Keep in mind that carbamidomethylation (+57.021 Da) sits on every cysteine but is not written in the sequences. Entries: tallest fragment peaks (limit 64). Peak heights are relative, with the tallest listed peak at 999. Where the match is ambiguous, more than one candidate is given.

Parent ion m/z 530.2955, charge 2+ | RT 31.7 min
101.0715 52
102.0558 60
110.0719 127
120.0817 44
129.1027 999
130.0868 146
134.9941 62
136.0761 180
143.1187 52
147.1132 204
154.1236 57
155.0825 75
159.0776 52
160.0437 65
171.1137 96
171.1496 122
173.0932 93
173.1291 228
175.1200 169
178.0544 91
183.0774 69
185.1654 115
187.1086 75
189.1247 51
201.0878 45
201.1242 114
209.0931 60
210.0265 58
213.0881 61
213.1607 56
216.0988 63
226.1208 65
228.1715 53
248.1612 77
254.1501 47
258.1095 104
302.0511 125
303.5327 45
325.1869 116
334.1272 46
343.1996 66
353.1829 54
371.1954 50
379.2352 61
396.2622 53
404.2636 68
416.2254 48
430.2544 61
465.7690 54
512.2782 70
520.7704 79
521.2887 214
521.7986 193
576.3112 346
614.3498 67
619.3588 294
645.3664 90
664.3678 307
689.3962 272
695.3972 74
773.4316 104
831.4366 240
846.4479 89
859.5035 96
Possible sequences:
#1 EAGLLGDTKR, 99%
Mods: none
Explained intensity: 24%
Cleavages seen: 7 of 9
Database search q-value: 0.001
Residues whose order the peaks leave open: G6-D7, T8-K9
Peak assignments:
101.0715 52 ?
102.0558 60 a1
110.0719 127 ?
120.0817 44 ?
129.1027 999 ?
130.0868 146 ?
134.9941 62 ?
136.0761 180 ?
143.1187 52 ?
147.1132 204 ?
154.1236 57 ?
155.0825 75 ?
159.0776 52 ?
160.0437 65 ?
171.1137 96 ?
171.1496 122 ?
173.0932 93 a2
173.1291 228 ?
175.1200 169 y1
178.0544 91 ?
183.0774 69 b2-H2O
185.1654 115 ?
187.1086 75 ?
189.1247 51 ?
201.0878 45 b2
201.1242 114 ?
209.0931 60 ?
210.0265 58 ?
213.0881 61 ?
213.1607 56 ?
216.0988 63 ?
226.1208 65 ?
228.1715 53 ?
248.1612 77 ?
254.1501 47 ?
258.1095 104 b3
302.0511 125 ?
303.5327 45 ?
325.1869 116 ?
334.1272 46 ?
343.1996 66 a4
353.1829 54 b4-H2O
371.1954 50 b4
379.2352 61 ?
396.2622 53 ?
404.2636 68 y3
416.2254 48 ?
430.2544 61 y8++
465.7690 54 y9++
512.2782 70 ?
520.7704 79 ?
521.2887 214 p-H2O++
521.7986 193 ?
576.3112 346 y5
614.3498 67 ?
619.3588 294 ?
645.3664 90 ?
664.3678 307 ?
689.3962 272 y6
695.3972 74 ?
773.4316 104 ?
831.4366 240 ?
846.4479 89 ?
859.5035 96 y8

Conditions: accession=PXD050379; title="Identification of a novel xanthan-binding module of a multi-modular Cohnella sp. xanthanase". The sample was prepared from Cohnella sp. Conditions of this sample: strain: 56 VKM B-36720; genome: JAZDQE000000000; material: culture supernatant (secretome); extract: in-gel tryptic digest. The protein sample was treated with trypsin for digestion. Note that the data were acquired on Q Exactive HF with HCD fragmentation.